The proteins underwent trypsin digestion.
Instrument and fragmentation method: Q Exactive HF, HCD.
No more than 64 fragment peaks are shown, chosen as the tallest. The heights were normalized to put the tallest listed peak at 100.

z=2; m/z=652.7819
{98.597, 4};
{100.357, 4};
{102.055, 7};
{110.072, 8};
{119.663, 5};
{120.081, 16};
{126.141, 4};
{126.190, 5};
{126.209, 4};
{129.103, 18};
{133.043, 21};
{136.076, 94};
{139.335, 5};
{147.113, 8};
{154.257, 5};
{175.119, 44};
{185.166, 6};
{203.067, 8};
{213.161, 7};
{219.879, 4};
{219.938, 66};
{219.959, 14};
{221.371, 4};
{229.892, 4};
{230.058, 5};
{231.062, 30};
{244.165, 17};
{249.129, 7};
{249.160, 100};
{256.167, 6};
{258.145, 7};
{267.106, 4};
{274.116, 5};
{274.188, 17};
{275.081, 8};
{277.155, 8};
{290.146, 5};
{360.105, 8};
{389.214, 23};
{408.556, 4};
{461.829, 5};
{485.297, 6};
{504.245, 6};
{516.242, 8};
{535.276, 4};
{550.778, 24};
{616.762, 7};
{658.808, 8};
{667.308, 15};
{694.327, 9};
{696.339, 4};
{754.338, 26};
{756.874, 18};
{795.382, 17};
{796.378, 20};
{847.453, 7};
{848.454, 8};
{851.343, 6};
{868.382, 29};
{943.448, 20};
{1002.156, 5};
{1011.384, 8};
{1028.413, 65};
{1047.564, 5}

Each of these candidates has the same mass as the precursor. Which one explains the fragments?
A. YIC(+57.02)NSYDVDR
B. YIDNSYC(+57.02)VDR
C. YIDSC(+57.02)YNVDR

Answer: A (YIC(+57.02)NSYDVDR). Matched b and y ions per candidate: 9 for A, 5 for B and 5 for C.

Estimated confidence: 99%
Labelled peaks: 175.119 (y_1), 290.146 (y_2), 389.214 (y_3), 504.245 (y_4), 667.308 (y_5), 754.338 (y_6), 868.382 (y_7), 1028.413 (y_8), 277.155 (b_2), 1011.384 (y_8-NH3), 249.160 (a_2), 275.081 (int(C(+57.02)N)), 133.043 (imm. C(cam)), 136.076 (imm. Y)